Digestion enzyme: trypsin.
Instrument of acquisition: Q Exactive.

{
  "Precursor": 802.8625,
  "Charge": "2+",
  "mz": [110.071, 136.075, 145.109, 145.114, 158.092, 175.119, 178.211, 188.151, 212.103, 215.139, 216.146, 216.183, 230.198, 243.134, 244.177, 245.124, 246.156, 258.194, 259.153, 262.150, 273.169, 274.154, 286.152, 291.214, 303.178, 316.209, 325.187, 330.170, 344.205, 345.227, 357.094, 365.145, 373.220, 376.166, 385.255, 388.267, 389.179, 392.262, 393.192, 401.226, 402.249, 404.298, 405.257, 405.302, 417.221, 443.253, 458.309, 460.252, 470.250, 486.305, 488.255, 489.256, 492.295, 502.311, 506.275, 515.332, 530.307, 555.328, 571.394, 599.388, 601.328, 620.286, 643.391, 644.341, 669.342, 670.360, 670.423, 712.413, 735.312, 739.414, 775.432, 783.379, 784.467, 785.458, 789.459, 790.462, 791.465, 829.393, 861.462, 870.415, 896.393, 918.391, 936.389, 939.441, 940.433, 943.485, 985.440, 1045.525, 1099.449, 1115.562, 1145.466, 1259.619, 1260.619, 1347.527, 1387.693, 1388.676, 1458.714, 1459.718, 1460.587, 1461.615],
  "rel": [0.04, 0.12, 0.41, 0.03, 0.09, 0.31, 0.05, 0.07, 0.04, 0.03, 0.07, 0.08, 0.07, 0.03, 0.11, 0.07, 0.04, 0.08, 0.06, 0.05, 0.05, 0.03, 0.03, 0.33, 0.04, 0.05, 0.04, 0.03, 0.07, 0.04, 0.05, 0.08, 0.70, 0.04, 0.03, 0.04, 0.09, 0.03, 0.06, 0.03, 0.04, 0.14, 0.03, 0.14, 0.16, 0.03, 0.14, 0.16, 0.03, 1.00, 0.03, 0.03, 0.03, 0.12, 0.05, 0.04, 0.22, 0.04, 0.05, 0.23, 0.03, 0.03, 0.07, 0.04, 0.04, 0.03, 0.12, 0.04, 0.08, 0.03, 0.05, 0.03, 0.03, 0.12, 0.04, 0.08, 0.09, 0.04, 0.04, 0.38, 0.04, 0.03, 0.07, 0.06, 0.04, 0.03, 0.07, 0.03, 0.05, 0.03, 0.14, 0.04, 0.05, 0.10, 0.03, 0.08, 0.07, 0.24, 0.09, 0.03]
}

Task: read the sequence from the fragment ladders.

The 2+ precursor at m/z 802.8625 corresponds to a neutral mass of 1603.710 Da.

Stepping through the y ions from the C-terminus, beginning from water plus a proton (19.018):
y1 175.119: +156.101 = R
y2 262.150: +87.031 = S
y3 393.192: +131.042 = M
y4 506.275: +113.083 = L/I
y5 669.342: +163.067 = Y
y6 783.379: +114.037 = N
y7 870.415: +87.036 = S
y8 985.440: +115.025 = possibly D
y9 1145.466: +160.026 = C(+57.02)
y11 1347.527: +202.061 = a gap (could be A + M, or D + S, in either order)
Mass difference, last y ion to MH+: 257.19 = L/I with the terminal +144.10

b ladder from the N-terminus, baseline proton = 1.007:
b1 258.194: +257.187 = L/I with the terminal +144.10
b2 345.227: +87.033 = S
b3 460.252: +115.025 = D
b4 620.286: +160.034 = C(+57.02)
b5 735.312: +115.026 = possibly D
b7 936.389: +201.077 = a gap (could be N + S, in either order)
b8 1099.449: +163.060 = Y

These steps get as far as (itraq4)-LSDC(cam)(115.026 Da)SNYLMSR, leaving the gaps open. Leu and Ile weigh the same, so both are written L.

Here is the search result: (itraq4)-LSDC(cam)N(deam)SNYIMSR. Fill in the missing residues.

Gap 115.026 -> N(deam) (115.027)
Calculated mass 1603.709 Da; observed 1603.710 Da.

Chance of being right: 99%
Ions assigned: immonium Y (136.075); tag ion (145.109); y1-NH3 (158.092); y1 (175.119); a1 (230.198); y2-NH3 (245.124); b1 (258.194); y2 (262.150); b2 (345.227); internal SNY (365.145); y3-NH3 (376.166); y3 (393.192); b3 (460.252); y4-NH3 (489.256); y4 (506.275); b4 (620.286); y5 (669.342); b5 (735.312); y6 (783.379); y7 (870.415); b7 (936.389); y8 (985.440); b8 (1099.449); y9 (1145.466); y11 (1347.527)